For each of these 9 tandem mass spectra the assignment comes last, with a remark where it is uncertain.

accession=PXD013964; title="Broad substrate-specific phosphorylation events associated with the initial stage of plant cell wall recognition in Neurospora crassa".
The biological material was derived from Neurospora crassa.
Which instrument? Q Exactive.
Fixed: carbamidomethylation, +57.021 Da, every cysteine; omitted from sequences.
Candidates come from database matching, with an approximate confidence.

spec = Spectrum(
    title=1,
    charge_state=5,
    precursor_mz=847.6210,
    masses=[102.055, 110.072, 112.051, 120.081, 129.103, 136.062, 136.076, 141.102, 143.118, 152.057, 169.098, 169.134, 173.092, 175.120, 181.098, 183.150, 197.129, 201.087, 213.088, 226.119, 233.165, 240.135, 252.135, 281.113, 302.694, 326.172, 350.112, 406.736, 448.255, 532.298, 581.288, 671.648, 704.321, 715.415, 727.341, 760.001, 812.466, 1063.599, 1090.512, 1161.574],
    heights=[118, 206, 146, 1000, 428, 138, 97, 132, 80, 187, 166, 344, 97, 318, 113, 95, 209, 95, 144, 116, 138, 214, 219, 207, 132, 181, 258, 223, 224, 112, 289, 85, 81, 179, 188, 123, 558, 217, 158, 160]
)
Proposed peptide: unknown

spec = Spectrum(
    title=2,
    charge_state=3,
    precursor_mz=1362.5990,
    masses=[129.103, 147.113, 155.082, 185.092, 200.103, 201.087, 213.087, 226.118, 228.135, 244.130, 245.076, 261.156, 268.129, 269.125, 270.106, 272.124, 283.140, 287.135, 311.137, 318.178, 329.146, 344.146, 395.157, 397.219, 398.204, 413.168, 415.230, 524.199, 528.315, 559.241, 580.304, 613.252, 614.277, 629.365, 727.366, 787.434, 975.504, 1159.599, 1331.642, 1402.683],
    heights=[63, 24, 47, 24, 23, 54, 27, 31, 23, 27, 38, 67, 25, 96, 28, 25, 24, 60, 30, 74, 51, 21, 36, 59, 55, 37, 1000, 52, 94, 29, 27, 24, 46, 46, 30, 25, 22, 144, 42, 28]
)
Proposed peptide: none found

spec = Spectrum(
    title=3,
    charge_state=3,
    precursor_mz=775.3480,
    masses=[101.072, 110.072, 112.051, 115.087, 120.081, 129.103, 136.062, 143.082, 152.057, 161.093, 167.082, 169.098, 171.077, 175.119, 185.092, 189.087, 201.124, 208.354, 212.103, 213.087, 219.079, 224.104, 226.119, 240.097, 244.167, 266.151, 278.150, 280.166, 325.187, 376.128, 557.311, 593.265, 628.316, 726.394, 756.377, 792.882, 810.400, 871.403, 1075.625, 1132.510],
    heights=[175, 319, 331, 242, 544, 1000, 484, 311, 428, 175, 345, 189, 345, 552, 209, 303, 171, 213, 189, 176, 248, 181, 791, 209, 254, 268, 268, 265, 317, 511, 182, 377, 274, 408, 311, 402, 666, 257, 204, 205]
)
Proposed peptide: unassigned

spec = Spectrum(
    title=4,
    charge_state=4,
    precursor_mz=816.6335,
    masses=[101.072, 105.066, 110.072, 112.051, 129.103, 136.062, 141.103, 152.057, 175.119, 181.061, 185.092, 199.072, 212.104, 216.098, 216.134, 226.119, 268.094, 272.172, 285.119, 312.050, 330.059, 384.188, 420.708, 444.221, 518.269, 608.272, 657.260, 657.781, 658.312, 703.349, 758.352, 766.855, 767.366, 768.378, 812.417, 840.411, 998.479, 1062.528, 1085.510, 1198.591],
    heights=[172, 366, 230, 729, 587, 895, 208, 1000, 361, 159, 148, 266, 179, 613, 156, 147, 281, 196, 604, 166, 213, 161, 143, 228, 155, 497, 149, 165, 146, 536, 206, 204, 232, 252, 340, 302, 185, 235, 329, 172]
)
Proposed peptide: no confident match

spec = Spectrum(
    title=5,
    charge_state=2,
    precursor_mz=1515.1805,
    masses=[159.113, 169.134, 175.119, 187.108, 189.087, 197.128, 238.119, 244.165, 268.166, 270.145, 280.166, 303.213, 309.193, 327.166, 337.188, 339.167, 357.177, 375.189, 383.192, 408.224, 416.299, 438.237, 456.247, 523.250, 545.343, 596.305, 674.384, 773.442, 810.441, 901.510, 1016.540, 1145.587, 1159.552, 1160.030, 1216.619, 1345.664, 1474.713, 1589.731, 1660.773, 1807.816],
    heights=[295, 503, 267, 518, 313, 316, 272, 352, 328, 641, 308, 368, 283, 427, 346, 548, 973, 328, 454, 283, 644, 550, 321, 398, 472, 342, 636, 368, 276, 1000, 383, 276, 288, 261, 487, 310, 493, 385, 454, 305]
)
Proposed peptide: TSVSVGT(ph)PVADQFADEEAEDQVEELRK
Reliability: probable
Other candidates: TSVS(ph)VGTPVADQFADEEAEDQVEELRK (outside chance)
The fragments leave the site open.
Explained peaks (top candidate): 303.213 is y2+, 416.299 is y3+, 545.343 is y4+, 674.384 is y5+, 901.510 is y7+, 1016.540 is y8+, 1145.587 is y9+, 1216.619 is y10+, 1345.664 is y11+, 1474.713 is y12+, 1589.731 is y13+, 1660.773 is y14+, 1159.552 is y20++, 189.087 is b2+, 375.189 is b4+, 270.145 is b3-H2O+, 357.177 is b4-H2O+, 456.247 is b5-H2O+, 810.441 is b9-H3PO4+, 159.113 is int. SV-CO, 169.134 is int. PV-CO, 187.108 is int. SV, 197.128 is int. PV, 268.166 is int. PVA, 383.192 is int. PVAD

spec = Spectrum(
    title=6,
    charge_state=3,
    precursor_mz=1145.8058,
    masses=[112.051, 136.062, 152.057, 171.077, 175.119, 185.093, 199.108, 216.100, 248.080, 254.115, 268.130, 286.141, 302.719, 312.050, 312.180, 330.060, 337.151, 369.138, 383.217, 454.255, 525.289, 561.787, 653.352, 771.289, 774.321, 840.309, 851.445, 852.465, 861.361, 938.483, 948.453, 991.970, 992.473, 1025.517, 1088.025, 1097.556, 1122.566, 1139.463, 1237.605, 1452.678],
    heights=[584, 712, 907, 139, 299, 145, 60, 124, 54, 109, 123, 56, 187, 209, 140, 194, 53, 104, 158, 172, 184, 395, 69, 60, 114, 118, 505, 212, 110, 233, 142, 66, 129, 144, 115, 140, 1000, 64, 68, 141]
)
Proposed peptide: none found

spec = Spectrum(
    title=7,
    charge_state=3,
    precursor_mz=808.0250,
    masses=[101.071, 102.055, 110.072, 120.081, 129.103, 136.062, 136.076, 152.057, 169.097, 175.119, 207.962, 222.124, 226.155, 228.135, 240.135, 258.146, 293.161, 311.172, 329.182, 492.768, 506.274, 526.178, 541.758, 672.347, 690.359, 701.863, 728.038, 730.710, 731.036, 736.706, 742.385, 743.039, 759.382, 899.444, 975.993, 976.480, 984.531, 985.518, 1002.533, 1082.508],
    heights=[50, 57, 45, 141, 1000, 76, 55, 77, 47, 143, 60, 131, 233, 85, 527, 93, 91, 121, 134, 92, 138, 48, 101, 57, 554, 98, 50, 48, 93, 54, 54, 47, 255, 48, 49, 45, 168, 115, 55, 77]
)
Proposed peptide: no reliable match

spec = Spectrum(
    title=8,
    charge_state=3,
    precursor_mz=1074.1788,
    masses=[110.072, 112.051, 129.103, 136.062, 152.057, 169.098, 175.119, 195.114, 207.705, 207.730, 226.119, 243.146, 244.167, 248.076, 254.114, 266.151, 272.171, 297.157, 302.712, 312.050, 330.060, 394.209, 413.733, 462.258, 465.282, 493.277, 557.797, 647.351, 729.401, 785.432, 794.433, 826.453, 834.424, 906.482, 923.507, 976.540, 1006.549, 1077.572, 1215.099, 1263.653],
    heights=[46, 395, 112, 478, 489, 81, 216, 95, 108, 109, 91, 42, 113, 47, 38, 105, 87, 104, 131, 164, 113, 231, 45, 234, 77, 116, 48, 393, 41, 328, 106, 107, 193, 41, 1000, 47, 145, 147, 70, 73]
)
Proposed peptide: not identified

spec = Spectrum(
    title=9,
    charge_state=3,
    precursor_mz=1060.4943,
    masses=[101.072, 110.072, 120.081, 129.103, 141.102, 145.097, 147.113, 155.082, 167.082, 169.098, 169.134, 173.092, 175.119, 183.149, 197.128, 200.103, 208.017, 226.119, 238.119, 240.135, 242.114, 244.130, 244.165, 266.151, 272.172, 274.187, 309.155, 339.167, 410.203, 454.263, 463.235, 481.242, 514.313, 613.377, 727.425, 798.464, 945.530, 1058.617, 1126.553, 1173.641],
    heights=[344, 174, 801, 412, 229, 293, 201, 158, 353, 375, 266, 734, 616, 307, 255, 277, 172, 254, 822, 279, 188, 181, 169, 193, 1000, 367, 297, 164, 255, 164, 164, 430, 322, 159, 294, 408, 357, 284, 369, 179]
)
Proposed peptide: no peptide assigned